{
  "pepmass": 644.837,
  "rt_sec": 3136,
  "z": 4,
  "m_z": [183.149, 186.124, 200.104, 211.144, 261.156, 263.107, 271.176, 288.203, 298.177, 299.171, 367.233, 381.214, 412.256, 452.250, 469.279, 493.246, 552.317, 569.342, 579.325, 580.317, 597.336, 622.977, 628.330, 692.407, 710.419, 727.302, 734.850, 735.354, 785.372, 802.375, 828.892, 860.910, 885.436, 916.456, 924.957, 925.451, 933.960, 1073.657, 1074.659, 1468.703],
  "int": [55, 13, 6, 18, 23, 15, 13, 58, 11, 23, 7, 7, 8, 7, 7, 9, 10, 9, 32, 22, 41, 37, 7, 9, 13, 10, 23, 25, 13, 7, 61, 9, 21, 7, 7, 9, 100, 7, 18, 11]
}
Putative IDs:
1) QAVLGAGLPISTPCTTINKVCASGM[Oxidation]K | 0.65
2) QAVLGAGLPISTP[Oxidation]CTTINKVCASGMK | 0.25
Protein's organism: Bos taurus
Observed mass: 2575.319 Da
Ion assignments, assuming the first: int. LP-CO 183.149; b2 200.104; int. LP 211.144; a3 271.176; int. PIS 298.177; b3 299.171; b4 412.256; b5-NH3 452.250; b5 469.279; a7 569.342; b7-H2O 579.325; b7-NH3 580.317; b7 597.336; y18+++ 622.977; b8-H2O 692.407; b8 710.419; y14++ 734.850; y14++ 13C 735.354; y15++ 785.372; y16++ 828.892; y17++ 885.436; y18-H2O++ 924.957; y18-NH3++ 925.451; y18++ 933.960; y14 1468.703

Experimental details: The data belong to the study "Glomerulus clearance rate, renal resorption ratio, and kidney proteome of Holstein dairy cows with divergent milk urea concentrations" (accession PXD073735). The sample was prepared from Bos taurus. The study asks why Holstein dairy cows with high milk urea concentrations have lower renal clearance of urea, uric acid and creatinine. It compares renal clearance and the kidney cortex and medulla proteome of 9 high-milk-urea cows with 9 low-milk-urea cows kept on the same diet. The proteins had been digested by trypsin. The instrument in this experiment was Q Exactive HF.